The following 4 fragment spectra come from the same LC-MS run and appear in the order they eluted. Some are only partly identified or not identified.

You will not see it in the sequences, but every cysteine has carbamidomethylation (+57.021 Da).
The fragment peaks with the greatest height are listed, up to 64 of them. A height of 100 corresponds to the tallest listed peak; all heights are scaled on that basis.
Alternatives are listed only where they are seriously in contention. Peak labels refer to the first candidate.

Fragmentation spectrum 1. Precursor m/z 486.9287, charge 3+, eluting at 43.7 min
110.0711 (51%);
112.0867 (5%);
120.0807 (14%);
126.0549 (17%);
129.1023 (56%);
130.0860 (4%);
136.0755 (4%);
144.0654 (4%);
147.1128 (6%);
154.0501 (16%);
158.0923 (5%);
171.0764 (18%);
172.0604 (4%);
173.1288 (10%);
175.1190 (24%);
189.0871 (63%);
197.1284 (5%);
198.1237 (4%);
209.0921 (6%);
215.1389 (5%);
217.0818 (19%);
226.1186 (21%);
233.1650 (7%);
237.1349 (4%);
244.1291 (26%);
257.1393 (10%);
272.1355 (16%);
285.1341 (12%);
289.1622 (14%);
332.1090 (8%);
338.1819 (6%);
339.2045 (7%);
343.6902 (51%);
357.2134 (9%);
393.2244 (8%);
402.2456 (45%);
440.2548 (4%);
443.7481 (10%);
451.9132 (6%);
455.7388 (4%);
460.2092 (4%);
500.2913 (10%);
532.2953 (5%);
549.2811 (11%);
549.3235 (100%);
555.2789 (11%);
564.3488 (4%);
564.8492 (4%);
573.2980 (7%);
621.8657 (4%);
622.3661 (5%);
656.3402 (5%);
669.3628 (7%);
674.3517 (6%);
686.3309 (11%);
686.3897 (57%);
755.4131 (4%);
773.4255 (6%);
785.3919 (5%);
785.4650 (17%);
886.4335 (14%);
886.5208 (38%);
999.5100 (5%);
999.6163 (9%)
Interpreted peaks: {"y1 +R": 175.1190, "y2 +N": 289.1622, "y3 +I": 402.2456, "y5^2 +HF": 343.6902, "y6^2 +V": 393.2244, "y7^2 +T": 443.7481, "y8^2 +I": 500.2913, "b2 +SE": 217.0818, "b3 +D": 332.1090, "b4 +K": 460.2092, "b8^2": 455.7388, "y1-NH3": 158.0923, "y2-NH3": 272.1355, "b5-H2O": 555.2789, "a2": 189.0871, "internal IT-H2O": 197.1284, "internal IT": 215.1389, "internal VH": 237.1349, "internal DK": 244.1291, "internal HF-CO": 257.1393, "internal HF": 285.1341, "internal TVH": 338.1819, "internal DKI": 357.2134, "imm H": 110.0711, "imm R-NH3": 112.0867, "imm F": 120.0807}
Leading candidate: SEDKITVHFINR - 0.99
Cleavages seen: 10 of 11
Residues whose order the peaks leave open: S1-E2

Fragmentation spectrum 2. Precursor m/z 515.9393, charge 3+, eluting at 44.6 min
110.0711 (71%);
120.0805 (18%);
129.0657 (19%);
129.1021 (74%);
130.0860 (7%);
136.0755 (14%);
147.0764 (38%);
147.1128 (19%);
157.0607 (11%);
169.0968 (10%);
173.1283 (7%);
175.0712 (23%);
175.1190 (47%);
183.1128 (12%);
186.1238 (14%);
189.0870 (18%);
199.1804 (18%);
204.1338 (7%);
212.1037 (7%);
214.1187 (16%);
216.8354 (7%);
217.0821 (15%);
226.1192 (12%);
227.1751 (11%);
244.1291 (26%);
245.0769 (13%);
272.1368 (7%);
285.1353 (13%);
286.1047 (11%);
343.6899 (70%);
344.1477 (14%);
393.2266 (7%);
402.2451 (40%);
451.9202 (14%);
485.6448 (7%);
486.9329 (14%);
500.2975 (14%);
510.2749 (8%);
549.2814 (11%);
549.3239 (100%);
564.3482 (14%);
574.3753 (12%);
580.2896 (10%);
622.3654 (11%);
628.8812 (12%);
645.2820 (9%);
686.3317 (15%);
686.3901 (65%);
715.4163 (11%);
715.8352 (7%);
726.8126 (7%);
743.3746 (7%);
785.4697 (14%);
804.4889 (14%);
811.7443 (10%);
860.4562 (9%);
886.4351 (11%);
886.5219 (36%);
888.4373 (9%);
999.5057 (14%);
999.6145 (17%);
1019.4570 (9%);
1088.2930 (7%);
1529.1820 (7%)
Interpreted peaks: {"y1 +R": 175.1190, "y3 +IN": 402.2451, "y4 +F": 549.3239, "y5^2 +H": 343.6899, "y6^2 +V": 393.2266, "y8^2 +IT": 500.2975, "y9^2 +K": 564.3482, "y12^3 +SED": 486.9329, "b2 +SS": 175.0712, "y2-NH3": 272.1368, "b2-H2O": 157.0607, "b3-H2O": 286.1047, "a2": 147.0764, "imm H": 110.0711, "imm F": 120.0805}
Leading candidate: SSEDKITVHFINR - 0.99
Cleavages seen: 9 of 12
Residues whose order the peaks leave open: E3-D4, I6-T7, I11-N12

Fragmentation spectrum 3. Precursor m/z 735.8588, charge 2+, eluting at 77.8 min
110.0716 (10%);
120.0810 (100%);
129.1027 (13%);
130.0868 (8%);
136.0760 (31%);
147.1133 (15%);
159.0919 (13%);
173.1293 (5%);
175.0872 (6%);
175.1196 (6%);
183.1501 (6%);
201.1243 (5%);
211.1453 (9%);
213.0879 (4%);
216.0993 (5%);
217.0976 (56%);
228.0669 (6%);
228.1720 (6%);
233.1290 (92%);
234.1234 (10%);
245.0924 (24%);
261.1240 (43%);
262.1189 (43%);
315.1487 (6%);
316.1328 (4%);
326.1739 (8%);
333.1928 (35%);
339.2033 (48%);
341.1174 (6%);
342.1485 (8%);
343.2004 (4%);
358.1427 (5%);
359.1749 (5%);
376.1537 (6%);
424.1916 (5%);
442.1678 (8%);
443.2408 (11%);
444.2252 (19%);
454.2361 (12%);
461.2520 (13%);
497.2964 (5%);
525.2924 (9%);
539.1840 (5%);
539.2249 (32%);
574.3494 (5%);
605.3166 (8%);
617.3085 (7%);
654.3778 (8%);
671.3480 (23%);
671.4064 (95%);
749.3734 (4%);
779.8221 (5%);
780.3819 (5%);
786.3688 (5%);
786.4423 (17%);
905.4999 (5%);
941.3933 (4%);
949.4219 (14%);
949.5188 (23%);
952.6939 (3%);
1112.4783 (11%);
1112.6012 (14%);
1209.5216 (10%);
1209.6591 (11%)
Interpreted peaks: {"y1 +K": 147.1133, "y2 +W": 333.1928, "y3 +Q": 461.2520, "b2 +FN": 262.1189, "b3 +P": 359.1749, "y1-H2O": 129.1027, "y1-NH3": 130.0868, "y3-H2O": 443.2408, "y3-NH3": 444.2252, "b2-NH3": 245.0924, "b3-NH3": 342.1485, "a2": 234.1234, "internal DPL": 326.1739, "internal PLQ": 339.2033, "internal YDP": 376.1537, "imm F": 120.0810, "imm Y": 136.0760, "imm W": 159.0919}
Leading candidate: FNPYYDPLQWK - 0.99
Cleavages seen: 5 of 10
Residues whose order the peaks leave open: F1-N2, Y4-L8

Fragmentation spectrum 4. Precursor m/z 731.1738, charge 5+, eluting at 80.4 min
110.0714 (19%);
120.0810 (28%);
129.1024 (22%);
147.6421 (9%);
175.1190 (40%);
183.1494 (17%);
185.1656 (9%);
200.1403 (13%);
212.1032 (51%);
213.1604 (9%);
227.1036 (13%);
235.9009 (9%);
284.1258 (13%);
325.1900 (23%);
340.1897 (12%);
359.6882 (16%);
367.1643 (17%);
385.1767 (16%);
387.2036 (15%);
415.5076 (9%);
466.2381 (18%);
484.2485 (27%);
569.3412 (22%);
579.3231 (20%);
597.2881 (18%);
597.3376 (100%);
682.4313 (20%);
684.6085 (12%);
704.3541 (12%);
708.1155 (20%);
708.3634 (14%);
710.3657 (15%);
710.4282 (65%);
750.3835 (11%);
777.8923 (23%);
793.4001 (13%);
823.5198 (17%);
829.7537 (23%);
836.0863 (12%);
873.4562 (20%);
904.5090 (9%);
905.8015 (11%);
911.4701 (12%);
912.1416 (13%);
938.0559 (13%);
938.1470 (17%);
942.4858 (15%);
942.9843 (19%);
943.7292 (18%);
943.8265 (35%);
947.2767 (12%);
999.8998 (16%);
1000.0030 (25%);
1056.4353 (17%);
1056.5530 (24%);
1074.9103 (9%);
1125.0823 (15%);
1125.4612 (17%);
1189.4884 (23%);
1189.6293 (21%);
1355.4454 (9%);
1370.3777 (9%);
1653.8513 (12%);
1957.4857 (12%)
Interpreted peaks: {"y1 +R": 175.1190, "y3 +PD": 387.2036, "b3 +IPE": 340.1897, "b6-H2O": 579.3231, "a2": 183.1494, "imm H": 110.0714, "imm F": 120.0810}
Leading candidate: IPEGTVIIPNLQGAHLDETVWERPHEFWPDR - 0.60

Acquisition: The sample originates from Homo sapiens. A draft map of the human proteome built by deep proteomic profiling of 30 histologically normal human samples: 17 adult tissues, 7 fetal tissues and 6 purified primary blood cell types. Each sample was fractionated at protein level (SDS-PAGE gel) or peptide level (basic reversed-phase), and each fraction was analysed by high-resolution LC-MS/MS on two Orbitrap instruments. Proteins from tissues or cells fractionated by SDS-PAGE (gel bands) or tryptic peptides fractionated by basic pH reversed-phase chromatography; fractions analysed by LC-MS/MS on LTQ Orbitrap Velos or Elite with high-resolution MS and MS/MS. The sample: clinical group: histologically normal; time: adult; material: adrenal gland; extract: SDS-PAGE gel protein fractionation; method: gel fractionation, LTQ Orbitrap Elite; fraction: 22. Peptide fragmentation: HCD.